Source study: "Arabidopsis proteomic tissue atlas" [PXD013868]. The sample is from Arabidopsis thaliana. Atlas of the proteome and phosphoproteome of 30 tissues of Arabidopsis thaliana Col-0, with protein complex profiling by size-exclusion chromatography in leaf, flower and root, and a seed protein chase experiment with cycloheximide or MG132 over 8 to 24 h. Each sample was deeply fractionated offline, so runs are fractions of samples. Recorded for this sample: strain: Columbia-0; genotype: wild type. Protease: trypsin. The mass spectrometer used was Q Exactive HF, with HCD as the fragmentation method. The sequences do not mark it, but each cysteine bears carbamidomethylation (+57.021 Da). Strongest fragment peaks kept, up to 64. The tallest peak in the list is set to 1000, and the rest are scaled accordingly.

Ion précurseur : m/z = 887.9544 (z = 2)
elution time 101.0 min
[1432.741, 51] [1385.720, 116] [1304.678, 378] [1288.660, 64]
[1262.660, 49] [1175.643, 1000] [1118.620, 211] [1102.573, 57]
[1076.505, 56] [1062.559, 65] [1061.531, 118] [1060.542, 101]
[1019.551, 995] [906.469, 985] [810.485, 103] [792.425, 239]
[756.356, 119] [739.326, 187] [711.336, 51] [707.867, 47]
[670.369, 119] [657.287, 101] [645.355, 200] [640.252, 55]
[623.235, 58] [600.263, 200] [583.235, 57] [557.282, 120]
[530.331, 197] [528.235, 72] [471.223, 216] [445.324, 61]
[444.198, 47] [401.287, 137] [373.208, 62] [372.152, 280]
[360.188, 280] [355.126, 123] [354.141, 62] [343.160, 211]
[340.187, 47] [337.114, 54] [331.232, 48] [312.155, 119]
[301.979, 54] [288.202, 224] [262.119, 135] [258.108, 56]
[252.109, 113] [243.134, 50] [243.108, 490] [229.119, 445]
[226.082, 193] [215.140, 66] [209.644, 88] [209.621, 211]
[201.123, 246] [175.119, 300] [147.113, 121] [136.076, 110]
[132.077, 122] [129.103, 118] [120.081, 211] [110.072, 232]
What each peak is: {"y1": 175.12, "y2": 288.20, "y3": 401.29, "y4": 530.33, "y5": 645.36, "y6": 792.43, "y7": 906.47, "y8": 1019.55, "y9": 1118.62, "y10": 1175.64, "y11": 1304.68, "y12": 1432.74, "b2": 229.12, "b3": 343.16, "b4": 471.22, "b5": 600.26, "b6": 657.29, "b7": 756.36, "y12-18^2": 707.87, "b5-17": 583.24, "b6-17": 640.25, "b7-17": 739.33, "a2": 201.12, "internal EI-28": 215.14, "internal NQ": 243.11, "internal EI": 243.13, "internal QE": 258.11, "internal NF": 262.12, "internal ENQ-18": 354.14, "internal ENQ": 372.15, "imm F": 120.08}
Best match: VENQEGVLNFDEILR
ID confidence: possible
Alternatives: VENQEGVINFDEILR, unlikely